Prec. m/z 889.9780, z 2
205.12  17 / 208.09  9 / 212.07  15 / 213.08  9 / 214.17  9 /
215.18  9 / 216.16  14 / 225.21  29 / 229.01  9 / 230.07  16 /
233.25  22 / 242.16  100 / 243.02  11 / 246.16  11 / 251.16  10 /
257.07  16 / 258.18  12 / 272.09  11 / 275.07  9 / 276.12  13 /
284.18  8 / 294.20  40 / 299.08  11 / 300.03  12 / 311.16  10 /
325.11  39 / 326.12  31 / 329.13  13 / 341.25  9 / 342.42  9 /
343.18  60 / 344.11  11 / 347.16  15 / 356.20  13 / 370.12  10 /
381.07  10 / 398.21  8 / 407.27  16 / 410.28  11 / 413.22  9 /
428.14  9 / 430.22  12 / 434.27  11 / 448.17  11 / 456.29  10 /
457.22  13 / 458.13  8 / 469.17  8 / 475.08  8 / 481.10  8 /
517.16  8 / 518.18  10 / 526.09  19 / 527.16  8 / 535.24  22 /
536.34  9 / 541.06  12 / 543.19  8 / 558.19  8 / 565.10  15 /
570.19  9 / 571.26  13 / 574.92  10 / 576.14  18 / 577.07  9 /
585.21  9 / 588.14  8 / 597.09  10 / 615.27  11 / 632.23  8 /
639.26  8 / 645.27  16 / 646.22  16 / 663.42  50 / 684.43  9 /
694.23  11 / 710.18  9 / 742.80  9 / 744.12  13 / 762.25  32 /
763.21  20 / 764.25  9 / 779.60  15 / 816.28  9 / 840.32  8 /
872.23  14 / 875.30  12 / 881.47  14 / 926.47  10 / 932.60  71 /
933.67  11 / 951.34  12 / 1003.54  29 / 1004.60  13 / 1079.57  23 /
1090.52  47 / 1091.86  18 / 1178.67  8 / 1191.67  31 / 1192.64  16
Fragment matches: {"225.21": "b2-NH3", "242.16": "b2", "276.12": "y2-H2O", "294.20": "y2", "325.11": "b3-H2O", "343.18": "b3", "407.27": "y3", "456.29": "b4-H2O", "457.22": "b4-NH3", "517.16": "y4-H2O", "535.24": "y4", "536.34": "y4+i", "570.19": "b5-H2O", "571.26": "b5-NH3", "663.42": "y5", "762.25": "y6", "763.21": "y6+i", "932.60": "y8", "933.67": "y8+i", "1003.54": "y9", "1004.60": "y9+i", "1090.52": "y10", "1191.67": "y11", "1192.64": "y11+i"}
Best hit: IQTMNTSAGLVQQIFK - 0.99
Mods: none | Calculated monoisotopic mass: 1777.9397 Da | Precursor mass error: +1.0 ppm | Bond coverage: 11 of 15 | Observed mass: 1777.941 Da

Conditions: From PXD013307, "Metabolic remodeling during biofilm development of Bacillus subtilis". The sample derives from Bacillus subtilis subsp. subtilis NCIB 3610 = ATCC 6051 = DSM 10. Sample details: strain: NCIB 3610; material: pellicle biofilm cells; time: 32 h. Proteins were cut into peptides with trypsin. Fragmentation was done with HCD. Fragments were measured at unit resolution, so match them within 0.5 m/z.